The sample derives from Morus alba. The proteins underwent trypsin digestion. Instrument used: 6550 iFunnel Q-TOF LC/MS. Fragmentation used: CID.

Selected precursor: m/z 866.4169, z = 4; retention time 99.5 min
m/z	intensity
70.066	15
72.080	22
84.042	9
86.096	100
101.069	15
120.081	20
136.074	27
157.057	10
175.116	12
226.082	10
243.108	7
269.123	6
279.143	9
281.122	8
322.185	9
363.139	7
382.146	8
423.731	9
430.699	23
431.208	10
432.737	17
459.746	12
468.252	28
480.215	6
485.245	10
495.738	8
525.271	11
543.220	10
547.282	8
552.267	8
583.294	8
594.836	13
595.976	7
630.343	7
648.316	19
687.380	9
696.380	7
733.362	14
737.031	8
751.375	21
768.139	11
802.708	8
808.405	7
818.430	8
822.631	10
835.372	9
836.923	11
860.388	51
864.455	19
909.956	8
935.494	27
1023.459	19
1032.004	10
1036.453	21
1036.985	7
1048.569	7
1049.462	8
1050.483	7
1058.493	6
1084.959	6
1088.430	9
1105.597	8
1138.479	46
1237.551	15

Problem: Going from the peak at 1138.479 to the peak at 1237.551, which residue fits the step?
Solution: With a residue mass of 99.068, valine (V) matches the gap of 99.072.

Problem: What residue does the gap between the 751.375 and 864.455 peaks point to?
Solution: The gap comes to 113.080. The residue that fits is leucine or isoleucine (L/I), residue mass 113.084.

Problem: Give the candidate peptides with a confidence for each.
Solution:
- GGHEVASILAIGTANPSNFFNQVDYPDYYFR (prob. 0.99)

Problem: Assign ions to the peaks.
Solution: 86.096 = Imm-L/I, 860.388 = y6, 1138.479 = y8, 468.252 = b10^2, 136.074 = Imm-Y, 935.494 = b10, 430.699 = y6^2, 72.080 = Imm-V, 751.375 = b8, 1036.453 = y16^2, 120.081 = Imm-F, 1023.459 = y7, 648.316 = y4, 864.455 = b9, 432.737 = b9^2, 70.066 = Imm-P, 1237.551 = y9, 101.069 = Imm-Q, 733.362 = b8-H2O, 175.116 = y1, 836.923 = b18-NH3^2, 485.245 = y3, 322.185 = y2, 423.731 = b9-H2O^2, 909.956 = b19-H2O^2, 1105.597 = b12, 1048.569 = b11, 696.380 = b15^2, 630.343 = b14-H2O^2, 243.108 = internal NQ, 363.139 = b4-H2O, 1084.959 = y17-NH3^2, 480.215 = b5

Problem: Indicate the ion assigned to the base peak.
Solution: For m/z 86.096, the assignment is Imm-L/I: the immonium ion of leucine or isoleucine.

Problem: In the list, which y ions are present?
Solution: y1, y2, y3, y4, y6, y7, y8, y9 and y16.

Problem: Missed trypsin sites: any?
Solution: None were missed.

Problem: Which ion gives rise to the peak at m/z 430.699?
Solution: That peak, m/z 430.699, is y6^2: the last 6 residues (PDYYFR), charge 2+.